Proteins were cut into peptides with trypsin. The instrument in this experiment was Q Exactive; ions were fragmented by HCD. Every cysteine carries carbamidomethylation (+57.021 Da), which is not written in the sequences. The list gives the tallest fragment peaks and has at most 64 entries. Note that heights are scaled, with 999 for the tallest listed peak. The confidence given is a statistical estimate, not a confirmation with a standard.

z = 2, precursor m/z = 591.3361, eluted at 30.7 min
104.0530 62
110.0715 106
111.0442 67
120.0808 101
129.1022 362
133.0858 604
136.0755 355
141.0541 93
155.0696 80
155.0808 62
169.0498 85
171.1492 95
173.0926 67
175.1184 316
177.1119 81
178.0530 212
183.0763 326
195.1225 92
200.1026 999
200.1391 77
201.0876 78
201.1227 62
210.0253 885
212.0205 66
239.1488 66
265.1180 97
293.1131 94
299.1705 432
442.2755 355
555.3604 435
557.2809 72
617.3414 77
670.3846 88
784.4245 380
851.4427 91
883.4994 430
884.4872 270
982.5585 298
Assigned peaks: 175.1184: y1; 442.2755: y4; 555.3604: y5; 670.3846: y6; 784.4245: y7; 883.4994: y8; 982.5585: y9; 200.1026: b2; 299.1705: b3; 183.0763: b2-NH3
Peptide candidates:
#1 AQVVNDLPIGR (prob. 0.99)
Elemental formula: C51H88N16O16
Monoisotopic mass: 1180.6564 Da
Matched intensity: 48%
Bond coverage: 7 of 10
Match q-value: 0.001
Neutral mass: 1180.658 Da